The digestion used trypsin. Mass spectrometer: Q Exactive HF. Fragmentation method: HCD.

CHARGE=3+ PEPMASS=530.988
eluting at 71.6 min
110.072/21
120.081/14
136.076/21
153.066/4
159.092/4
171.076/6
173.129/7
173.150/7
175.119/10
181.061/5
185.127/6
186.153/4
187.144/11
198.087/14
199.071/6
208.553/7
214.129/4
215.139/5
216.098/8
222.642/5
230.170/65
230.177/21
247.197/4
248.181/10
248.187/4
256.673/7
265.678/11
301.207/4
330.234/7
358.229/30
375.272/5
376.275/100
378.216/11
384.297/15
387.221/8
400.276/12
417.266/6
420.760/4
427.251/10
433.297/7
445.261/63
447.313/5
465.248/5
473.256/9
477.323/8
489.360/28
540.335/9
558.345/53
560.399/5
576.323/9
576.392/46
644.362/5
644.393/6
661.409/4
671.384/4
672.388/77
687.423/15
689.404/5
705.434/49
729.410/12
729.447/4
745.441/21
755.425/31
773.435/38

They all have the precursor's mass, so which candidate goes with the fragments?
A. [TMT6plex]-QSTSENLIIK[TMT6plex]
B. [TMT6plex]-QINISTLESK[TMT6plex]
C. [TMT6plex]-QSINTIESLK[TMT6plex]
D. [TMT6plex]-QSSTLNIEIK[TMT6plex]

C
Per candidate, the matched b and y ions number 4 for A, 3 for B, 9 for C and 4 for D.

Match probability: 0.99
Assigned peaks: 376.275: y1 | 489.360: y2 | 576.392: y3 | 705.434: y4 | 358.229: b1 | 445.261: b2 | 558.345: b3 | 672.388: b4 | 773.435: b5 | 687.423: y4-H2O | 427.251: b2-H2O | 540.335: b3-H2O | 755.425: b5-H2O | 330.234: a1 | 417.266: a2 | 644.393: a4 | 745.441: a5 | 187.144: internal-TI-CO | 198.087: internal-NT-H2O | 215.139: internal-TI | 216.098: internal-NT | 230.170: intact tag